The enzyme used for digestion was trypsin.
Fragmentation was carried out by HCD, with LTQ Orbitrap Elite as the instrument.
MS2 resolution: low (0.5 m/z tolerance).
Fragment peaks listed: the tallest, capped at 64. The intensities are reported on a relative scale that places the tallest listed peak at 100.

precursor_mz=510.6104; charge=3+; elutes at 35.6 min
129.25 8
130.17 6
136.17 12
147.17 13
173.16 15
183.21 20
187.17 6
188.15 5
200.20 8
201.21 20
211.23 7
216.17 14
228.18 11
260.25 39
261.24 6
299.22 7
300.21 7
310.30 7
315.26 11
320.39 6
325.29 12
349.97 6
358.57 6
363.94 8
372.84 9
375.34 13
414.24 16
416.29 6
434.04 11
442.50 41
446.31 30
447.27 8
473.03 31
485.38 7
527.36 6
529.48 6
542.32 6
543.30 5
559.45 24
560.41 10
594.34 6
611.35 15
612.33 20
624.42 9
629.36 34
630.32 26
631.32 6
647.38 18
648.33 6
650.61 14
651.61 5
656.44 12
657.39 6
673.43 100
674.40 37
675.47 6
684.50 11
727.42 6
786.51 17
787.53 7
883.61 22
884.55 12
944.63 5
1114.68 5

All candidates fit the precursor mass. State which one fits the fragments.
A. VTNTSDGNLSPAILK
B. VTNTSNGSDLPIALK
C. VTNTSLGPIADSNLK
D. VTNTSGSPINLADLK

D
Totals of matched b and y ions: 10 for A, 8 for B, 11 for C and 17 for D.

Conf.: firm, 99%
Assignments: y6 = 673.43, y8²⁺ = 442.50, y2 = 260.25, y6 13C = 674.40, b7-H2O = 629.36, y4 = 446.31, y5 = 559.45, y8 = 883.61, b2 = 201.21, b2-H2O = 183.21, b7 = 647.38, y7 = 786.51, a2 = 173.16, y3 = 375.34, y1 = 147.17, y8 13C = 884.55, y6-NH3 or y13-H2O²⁺ = 656.44, b3 = 315.26, b8²⁺ = 372.84, y1-H2O = 129.25, y4 13C = 447.27, b8-H2O²⁺ = 363.94, b5-H2O = 485.38, y7 13C = 787.53, b7 13C = 648.33, b4 = 416.29, b8-NH3 = 727.42, y11 = 1114.68